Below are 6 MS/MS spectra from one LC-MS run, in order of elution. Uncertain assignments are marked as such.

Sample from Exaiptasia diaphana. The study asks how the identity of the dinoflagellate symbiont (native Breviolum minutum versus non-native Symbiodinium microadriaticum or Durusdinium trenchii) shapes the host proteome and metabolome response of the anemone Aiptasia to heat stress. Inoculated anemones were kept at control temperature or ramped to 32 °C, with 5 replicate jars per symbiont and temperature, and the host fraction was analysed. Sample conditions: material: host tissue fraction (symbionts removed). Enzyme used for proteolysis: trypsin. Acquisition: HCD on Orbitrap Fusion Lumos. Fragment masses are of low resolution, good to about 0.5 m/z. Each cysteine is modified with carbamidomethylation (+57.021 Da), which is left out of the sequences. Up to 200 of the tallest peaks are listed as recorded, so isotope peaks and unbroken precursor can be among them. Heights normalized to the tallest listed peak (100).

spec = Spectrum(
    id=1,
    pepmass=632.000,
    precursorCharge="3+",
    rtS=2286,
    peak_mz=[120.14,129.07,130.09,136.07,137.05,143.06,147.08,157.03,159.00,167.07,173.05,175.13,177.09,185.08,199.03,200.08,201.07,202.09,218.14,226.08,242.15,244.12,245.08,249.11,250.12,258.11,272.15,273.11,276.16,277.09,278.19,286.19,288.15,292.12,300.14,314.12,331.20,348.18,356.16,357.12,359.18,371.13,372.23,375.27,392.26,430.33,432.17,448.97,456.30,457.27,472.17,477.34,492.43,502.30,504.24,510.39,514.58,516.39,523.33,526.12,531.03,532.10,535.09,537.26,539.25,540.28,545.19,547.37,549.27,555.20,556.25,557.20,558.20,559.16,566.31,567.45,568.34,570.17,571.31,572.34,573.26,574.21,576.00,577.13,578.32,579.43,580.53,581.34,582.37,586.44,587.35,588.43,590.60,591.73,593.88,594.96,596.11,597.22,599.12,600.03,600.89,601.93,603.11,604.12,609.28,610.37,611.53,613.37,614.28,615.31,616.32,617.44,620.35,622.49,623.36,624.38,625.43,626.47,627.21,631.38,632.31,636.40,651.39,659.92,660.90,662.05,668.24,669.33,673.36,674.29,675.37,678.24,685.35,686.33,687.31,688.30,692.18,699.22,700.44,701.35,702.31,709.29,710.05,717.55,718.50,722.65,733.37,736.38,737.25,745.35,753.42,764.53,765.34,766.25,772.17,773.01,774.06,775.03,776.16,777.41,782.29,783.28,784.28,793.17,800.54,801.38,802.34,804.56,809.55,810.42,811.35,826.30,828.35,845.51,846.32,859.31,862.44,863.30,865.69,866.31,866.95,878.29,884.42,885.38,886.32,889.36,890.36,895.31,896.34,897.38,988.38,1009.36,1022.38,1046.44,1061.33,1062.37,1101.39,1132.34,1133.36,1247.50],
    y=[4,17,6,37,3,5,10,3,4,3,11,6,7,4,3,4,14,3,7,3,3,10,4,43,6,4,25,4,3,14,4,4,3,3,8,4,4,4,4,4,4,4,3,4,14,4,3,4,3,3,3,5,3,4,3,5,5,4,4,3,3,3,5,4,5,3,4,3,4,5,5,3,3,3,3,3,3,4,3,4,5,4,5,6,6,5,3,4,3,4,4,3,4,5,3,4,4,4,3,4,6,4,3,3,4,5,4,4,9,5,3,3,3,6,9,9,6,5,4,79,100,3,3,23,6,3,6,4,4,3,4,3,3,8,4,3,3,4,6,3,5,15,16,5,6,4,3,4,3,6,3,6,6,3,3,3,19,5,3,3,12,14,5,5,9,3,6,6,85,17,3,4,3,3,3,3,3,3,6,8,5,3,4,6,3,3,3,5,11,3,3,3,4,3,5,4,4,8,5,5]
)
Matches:
1. YLAEVASDDEKKDVIAK [high, 99%]
Assigned peaks:
147.08,y1 +K
218.14,y2 +A
430.33,y4 +VI
624.38,y11(2+)
659.92,y12(2+) +A
709.29,y13(2+) +V
774.06,y14(2+) +E
809.55,y15(2+) +A
866.31,y16(2+) +L
277.09,b2 +YL
348.18,b3 +A
782.29,b14(2+)
129.07,y1-H2O
201.07,y2-NH3
800.54,y15-H2O(2+)
249.11,a2
136.07,imm Y

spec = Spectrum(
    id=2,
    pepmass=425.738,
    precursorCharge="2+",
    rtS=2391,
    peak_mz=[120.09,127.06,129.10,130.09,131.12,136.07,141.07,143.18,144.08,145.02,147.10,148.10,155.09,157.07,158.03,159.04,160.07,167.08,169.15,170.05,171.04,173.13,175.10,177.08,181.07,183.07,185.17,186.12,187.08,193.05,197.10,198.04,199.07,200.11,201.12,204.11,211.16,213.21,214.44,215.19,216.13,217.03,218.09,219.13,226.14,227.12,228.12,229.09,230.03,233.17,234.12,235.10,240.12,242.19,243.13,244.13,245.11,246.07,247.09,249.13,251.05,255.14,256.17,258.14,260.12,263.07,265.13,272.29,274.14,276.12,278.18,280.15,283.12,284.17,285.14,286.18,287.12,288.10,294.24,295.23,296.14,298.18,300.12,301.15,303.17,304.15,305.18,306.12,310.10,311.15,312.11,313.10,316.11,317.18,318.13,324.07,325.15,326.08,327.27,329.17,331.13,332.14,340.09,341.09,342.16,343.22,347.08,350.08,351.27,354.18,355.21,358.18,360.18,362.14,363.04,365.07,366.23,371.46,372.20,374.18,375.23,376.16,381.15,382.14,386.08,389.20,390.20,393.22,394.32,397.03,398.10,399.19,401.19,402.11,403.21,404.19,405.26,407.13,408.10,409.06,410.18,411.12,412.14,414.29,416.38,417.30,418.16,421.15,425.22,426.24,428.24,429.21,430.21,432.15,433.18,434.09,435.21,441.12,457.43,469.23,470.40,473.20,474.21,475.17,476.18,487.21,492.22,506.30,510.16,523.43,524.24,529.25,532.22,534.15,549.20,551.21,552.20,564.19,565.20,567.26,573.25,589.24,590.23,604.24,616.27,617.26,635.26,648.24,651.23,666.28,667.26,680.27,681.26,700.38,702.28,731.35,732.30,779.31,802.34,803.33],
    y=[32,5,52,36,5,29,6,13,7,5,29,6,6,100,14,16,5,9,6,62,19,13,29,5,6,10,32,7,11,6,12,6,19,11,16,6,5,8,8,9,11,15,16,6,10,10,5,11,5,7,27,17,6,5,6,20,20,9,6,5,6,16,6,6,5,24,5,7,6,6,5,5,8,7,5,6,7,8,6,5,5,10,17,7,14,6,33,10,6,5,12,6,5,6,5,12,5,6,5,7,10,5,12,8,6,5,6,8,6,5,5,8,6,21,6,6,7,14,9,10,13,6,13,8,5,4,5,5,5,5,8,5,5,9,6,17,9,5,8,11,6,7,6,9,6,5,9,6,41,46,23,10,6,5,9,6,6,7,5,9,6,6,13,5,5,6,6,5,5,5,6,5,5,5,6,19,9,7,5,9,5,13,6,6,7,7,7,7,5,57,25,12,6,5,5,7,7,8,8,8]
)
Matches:
1. ALDFVASK [high, 98%]
Assigned peaks:
147.10,y1 +K
234.12,y2 +S
305.18,y3 +A
404.19,y4 +V
551.21,y5 +F
666.28,y6 +D
185.17,b2 +AL
300.12,b3 +D
617.26,b6 +FVA
129.10,y1-H2O
216.13,y2-H2O
167.08,b2-H2O
157.07,a2
120.09,imm F
552.20,y5 M+1
667.26,y6 M+1

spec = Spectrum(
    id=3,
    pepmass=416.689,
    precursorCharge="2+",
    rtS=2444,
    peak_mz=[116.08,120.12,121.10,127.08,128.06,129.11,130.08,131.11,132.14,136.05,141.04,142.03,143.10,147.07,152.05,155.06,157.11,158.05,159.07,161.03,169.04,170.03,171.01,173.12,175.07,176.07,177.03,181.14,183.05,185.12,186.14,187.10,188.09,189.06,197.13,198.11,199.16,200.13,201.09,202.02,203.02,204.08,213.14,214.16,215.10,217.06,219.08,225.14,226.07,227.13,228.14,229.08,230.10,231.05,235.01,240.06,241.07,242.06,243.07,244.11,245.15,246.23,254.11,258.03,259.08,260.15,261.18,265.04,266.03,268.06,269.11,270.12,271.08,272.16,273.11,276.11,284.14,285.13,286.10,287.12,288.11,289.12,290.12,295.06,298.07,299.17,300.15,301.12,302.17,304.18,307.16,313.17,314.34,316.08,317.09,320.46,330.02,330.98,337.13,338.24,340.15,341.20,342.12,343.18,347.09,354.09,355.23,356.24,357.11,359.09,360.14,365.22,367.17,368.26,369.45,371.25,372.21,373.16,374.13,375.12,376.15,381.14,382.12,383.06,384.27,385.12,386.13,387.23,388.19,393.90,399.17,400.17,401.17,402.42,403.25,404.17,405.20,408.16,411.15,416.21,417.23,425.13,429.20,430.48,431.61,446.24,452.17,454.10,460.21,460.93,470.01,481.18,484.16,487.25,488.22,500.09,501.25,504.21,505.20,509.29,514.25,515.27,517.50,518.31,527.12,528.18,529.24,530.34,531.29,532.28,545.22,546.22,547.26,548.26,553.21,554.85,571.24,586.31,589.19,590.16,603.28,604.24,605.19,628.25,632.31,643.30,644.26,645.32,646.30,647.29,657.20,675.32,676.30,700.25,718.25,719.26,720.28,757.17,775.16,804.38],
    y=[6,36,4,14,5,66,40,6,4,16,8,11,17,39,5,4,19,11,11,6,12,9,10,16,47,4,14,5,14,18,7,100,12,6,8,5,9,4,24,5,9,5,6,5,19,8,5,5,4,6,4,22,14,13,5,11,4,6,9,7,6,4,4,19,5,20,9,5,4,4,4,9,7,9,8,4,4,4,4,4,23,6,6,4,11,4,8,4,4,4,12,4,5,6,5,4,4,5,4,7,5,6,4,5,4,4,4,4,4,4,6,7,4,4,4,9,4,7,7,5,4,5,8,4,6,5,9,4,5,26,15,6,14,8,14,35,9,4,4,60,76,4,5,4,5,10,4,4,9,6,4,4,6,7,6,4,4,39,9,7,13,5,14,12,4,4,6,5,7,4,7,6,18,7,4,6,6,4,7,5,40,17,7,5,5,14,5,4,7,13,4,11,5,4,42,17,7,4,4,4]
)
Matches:
1. DAGESEPK [low, 55%]
Assigned peaks:
147.07,y1 +K
187.10,b2 +DA
129.11,y1-H2O
169.04,b2-H2O
159.07,a2
460.21,y4 or b5

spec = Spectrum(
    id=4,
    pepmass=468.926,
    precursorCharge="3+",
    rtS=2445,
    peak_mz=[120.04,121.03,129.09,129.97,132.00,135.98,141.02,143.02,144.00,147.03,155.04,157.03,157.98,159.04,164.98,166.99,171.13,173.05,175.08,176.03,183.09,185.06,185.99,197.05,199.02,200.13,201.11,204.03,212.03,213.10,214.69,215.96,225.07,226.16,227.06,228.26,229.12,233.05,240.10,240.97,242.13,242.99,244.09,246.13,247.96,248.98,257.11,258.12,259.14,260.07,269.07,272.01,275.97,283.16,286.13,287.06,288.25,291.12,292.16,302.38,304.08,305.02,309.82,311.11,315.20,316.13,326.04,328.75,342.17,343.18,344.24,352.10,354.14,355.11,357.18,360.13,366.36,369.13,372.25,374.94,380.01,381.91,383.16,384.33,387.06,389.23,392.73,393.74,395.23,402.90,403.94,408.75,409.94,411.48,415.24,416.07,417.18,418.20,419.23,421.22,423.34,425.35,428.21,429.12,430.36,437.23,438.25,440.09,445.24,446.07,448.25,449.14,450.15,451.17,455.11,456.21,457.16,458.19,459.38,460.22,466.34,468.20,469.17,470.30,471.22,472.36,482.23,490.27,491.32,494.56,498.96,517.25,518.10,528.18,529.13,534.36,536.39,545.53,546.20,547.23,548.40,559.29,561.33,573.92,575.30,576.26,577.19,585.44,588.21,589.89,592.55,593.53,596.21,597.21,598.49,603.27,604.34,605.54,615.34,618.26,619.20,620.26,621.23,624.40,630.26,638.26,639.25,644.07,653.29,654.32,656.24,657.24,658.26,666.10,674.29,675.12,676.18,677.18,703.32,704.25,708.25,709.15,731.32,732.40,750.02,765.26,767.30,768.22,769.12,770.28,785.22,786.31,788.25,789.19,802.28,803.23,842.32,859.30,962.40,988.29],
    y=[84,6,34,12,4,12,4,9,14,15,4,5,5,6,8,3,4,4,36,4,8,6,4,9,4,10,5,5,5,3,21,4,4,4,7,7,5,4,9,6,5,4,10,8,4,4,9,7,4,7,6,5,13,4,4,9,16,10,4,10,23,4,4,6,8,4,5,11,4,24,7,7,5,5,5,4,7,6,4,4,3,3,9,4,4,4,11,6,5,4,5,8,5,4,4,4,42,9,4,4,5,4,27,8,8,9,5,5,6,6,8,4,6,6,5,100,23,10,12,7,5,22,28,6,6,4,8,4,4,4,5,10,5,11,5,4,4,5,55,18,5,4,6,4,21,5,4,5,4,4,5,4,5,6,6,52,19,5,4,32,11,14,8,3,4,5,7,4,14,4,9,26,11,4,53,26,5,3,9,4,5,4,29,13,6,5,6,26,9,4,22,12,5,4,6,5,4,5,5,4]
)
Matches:
1. SRVIFQQEIER [high, 99%]
Assigned peaks:
175.08,y1 +R
304.08,y2 +E
417.18,y3 +I
546.20,y4 +E
674.29,y5 +Q
244.09,b2 +SR
343.18,b3 +V
456.21,b4 +I
603.27,b5 +F
302.38,b5(2+)
731.32,b6 +Q
287.06,y2-NH3
528.18,y4-H2O
657.24,y5-NH3
428.21,a4
120.04,imm F
418.20,y3 M+1
457.16,b4 M+1
547.23,y4 M+1
604.34,b5 M+1
658.26,y5-NH3 M+1
675.12,y5 M+1
732.40,b6 M+1

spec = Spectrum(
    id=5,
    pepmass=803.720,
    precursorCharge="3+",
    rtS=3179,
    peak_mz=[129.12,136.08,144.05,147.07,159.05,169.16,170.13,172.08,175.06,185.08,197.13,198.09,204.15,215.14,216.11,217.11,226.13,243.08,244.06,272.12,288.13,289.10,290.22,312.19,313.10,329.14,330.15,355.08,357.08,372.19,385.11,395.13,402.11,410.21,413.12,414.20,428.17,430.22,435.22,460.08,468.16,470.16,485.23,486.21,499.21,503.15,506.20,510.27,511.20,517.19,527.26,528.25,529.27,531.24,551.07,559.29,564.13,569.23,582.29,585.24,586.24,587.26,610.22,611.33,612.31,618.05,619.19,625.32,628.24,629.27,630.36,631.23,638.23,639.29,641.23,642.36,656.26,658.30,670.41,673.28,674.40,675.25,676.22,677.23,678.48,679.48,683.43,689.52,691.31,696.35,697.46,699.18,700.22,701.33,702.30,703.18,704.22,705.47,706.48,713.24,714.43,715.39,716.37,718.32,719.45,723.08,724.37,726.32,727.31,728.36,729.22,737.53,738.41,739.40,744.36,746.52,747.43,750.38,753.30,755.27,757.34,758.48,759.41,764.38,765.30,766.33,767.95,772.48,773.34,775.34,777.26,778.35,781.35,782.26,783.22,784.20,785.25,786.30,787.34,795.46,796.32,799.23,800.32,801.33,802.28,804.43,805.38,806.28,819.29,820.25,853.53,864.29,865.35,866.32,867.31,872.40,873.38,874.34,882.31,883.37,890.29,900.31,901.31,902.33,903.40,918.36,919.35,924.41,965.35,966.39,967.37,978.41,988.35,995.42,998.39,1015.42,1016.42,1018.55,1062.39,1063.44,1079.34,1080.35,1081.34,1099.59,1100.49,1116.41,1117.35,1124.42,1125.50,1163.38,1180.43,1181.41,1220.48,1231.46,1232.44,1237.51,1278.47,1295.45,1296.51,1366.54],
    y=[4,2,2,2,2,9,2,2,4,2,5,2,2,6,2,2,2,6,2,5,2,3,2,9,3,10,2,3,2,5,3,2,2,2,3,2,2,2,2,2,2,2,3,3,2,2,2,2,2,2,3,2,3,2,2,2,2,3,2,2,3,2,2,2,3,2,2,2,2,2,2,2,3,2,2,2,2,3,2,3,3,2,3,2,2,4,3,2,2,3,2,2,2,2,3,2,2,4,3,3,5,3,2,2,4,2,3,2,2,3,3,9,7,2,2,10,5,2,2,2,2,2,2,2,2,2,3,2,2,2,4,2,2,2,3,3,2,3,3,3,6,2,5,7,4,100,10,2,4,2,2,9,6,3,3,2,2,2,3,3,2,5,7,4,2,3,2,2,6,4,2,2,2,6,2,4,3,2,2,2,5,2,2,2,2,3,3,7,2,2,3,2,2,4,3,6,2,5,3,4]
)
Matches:
1. QCLTTSAGVPVDTNTSTM(ox)TVGPR [high, 99%]
Assigned peaks:
175.06,y1 +R
272.12,y2 +P
329.14,y3 +G
428.17,y4 +V
529.27,y5 +T
676.22,y6 +M(ox)
777.26,y7 +T
864.29,y8 +S
965.35,y9 +T
1079.34,y10 +N
1180.43,y11 +T
1295.45,y12 +D
746.52,y14(2+) +PV
796.32,y15(2+) +V
289.10,b2 +QC
402.11,b3 +L
503.15,b4 +T
691.31,b6 +TS
819.29,b8 +AG
918.36,b9 +V
1015.42,b10 +P
867.31,b17(2+)
778.35,y7 M+1
820.25,b8 M+1
865.35,y8 M+1
919.35,b9 M+1
966.39,y9 M+1
1016.42,b10 M+1
1080.35,y10 M+1
1181.41,y11 M+1
1296.51,y12 M+1

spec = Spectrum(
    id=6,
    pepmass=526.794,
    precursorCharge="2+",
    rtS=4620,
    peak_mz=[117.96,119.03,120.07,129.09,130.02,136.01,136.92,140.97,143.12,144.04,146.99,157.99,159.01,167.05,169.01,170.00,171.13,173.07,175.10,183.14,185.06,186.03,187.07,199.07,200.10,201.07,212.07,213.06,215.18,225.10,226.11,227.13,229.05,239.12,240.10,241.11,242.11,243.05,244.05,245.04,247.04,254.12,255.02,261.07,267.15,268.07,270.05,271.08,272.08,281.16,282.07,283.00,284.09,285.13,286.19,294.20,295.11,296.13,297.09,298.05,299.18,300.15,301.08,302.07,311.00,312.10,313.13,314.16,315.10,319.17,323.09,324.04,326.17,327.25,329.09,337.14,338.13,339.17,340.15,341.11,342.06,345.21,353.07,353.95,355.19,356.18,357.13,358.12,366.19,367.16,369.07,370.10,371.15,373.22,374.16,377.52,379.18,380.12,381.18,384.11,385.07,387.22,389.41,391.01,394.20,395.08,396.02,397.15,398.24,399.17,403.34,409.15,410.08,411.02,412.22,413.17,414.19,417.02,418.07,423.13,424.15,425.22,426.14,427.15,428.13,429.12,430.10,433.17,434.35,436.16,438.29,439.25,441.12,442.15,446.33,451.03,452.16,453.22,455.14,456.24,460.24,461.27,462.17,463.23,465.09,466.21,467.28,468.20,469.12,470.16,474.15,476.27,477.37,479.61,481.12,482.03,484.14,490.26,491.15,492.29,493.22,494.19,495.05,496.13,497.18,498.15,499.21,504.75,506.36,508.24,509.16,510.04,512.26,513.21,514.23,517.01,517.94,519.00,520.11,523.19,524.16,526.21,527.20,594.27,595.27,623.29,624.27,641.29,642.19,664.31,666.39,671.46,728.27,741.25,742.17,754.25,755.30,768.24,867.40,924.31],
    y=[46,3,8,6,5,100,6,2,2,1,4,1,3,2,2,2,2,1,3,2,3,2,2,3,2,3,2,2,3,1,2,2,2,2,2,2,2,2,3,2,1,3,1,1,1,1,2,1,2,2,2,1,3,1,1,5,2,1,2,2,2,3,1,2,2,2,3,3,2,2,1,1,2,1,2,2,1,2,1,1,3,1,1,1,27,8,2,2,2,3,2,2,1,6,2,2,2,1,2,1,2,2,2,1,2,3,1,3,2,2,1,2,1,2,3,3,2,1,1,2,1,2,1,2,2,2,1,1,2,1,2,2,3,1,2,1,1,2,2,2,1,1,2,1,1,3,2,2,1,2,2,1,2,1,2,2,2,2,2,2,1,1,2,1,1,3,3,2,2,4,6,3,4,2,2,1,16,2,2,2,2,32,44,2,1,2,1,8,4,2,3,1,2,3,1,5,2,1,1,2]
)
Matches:
1. QGLIEAFFK [fairly high, 90%]
Assigned peaks:
146.99,y1 +K
294.20,y2 +F
441.12,y3 +F
512.26,y4 +A
641.29,y5 +E
299.18,b3 +QGL
412.22,b4 +I
129.09,y1-H2O
282.07,b3-NH3
594.27,b6-H2O
517.94,parent-H2O(2+)
120.07,imm F
513.21,y4 M+1
642.19,y5 M+1